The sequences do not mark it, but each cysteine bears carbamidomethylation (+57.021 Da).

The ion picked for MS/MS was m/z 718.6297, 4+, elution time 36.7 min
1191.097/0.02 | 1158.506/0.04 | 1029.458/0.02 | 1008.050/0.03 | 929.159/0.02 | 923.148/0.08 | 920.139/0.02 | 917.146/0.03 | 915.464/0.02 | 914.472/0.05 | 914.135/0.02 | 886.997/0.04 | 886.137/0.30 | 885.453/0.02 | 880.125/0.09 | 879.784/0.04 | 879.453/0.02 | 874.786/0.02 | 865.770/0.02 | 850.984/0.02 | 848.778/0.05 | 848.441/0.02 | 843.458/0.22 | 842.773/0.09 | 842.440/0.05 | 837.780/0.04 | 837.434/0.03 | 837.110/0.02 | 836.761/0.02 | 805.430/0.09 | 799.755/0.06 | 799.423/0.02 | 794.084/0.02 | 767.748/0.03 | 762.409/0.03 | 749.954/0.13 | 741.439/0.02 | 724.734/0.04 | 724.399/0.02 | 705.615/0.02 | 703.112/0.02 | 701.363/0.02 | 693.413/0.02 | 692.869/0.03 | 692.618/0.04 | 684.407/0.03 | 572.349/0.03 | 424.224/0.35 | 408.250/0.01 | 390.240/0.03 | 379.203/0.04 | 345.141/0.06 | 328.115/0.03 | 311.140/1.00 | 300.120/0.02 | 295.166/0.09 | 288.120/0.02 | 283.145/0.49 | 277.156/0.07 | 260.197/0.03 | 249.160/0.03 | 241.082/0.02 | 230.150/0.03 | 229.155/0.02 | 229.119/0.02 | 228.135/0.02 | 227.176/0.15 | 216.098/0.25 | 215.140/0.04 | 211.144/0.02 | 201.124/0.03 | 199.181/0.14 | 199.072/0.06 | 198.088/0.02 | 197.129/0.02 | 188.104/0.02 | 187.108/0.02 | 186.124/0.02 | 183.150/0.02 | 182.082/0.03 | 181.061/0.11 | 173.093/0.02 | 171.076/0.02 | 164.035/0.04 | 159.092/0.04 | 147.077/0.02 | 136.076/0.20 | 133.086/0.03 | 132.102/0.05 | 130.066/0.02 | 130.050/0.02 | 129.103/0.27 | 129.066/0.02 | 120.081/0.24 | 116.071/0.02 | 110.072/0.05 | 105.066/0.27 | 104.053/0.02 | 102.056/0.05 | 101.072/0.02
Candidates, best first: {"SQELNERNEASDLLERLREEVTKL": 0.90}
Modifications: none | Molecular formula: C119H203N37O45 | Calculated monoisotopic mass: 2870.4734 Da | Precursor error: +5.7 ppm | Protein: Low affinity immunoglobulin epsilon Fc receptor (FCER2, P06734) | Residues: 125-148
Peak labels: {"immonium Q": 101.072, "immonium E": 102.056, "y(1)": 132.102, "a(2)": 188.104, "b(2)-H2O": 198.088, "b(2)-NH3": 199.072, "b(2)": 216.098, "y(2)": 260.197, "b(3)-NH3": 328.115, "b(3)": 345.141, "y(9)++": 572.349, "y(11)-H2O++": 684.407, "y(11)++": 693.413, "y(18)+++": 724.399, "y(18)+++ M+1": 724.734, "y(12)-NH3++": 741.439, "y(12)++": 749.954, "y(20)+++": 805.430, "y(14)++": 850.984, "y(22)+++": 886.137, "b(23)+++": 914.135, "b(23)+++ M+1": 914.472, "y(17)++": 1008.050}

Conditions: The sample was sourced from Homo sapiens. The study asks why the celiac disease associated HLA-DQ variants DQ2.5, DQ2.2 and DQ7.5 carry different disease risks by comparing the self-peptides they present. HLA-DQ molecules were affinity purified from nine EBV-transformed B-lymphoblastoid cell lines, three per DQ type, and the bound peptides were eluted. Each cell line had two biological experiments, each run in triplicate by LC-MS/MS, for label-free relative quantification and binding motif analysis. Peptides were fragmented with HCD.